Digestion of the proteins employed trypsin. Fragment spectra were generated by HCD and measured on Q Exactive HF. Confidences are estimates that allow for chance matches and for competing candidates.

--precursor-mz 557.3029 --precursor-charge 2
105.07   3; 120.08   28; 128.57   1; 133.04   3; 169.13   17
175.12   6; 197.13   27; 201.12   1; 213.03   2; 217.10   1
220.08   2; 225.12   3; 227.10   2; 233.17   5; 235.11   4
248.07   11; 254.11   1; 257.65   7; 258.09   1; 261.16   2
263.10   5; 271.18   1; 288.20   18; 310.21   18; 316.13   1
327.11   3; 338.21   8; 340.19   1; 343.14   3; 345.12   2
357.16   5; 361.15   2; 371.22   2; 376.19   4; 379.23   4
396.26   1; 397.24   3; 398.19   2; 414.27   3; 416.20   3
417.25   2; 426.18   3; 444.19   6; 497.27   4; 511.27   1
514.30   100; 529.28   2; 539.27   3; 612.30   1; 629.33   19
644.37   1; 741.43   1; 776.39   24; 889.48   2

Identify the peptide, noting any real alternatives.
(-17.03)-QLIFDPEIR
Assignment confidence: confident

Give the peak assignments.
y4 (514.30); immonium F (120.08); a2 (197.13); y6 (776.39); y5 (629.33); y2 (288.20); a3 (310.21); b3 (338.21); y4++ (257.65); y1 (175.12); int IF-CO (233.17); int FD (263.10); int IFD (376.19); int FD-CO (235.11); y4-NH3 (497.27); b2 (225.12); int PE (227.10); int IF (261.16); y7 (889.48); y3 (417.25); y2-NH3 (271.18); int PEI (340.19); y5-NH3 (612.30)